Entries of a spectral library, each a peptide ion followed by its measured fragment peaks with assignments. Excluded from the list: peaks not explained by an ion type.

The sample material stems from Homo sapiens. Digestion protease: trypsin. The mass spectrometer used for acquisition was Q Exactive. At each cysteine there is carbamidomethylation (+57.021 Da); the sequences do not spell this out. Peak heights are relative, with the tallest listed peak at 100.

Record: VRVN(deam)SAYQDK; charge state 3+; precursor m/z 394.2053
101.072;4.6 (immonium Q)
112.088;2.2 (immonium R-NH3)
129.103;17.0 (y(1)-H2O)
130.087;12.3 (y(1)-NH3)
136.076;100.0 (immonium Y)
147.113;16.9 (y(1))
207.114;4.4 (int AY-CO)
215.103;2.9 (int VN(deam))
235.109;1.8 (int AY)
235.641;1.8 (b(4)++)
239.151;27.7 (b(2)-NH3)
244.094;6.6 (int QD)
244.130;2.8 (y(2)-H2O)
245.114;2.9 (y(2)-NH3)
256.178;12.4 (b(2))
262.141;27.1 (y(2))
277.136;2.1 (y(4)++)
279.158;1.8 (b(5)++)
292.130;7.1 (int YQ)
327.252;2.1 (a(3))
355.246;2.3 (b(3))
371.206;7.1 (int RVN(deam))
372.190;15.1 (y(3)-H2O)
373.173;29.0 (y(3)-NH3)
390.200;9.8 (y(3))
407.158;3.3 (int YQD)
458.238;2.5 (int RVN(deam)S)
470.274;34.9 (b(4))
529.311;10.4 (a(5))
539.296;17.7 (b(5)-H2O)
553.264;20.6 (y(4))
557.307;29.3 (b(5))
600.349;12.6 (a(6))
610.332;4.3 (b(6)-H2O)
624.301;4.0 (y(5))
628.344;13.9 (b(6))
Confidence: 99%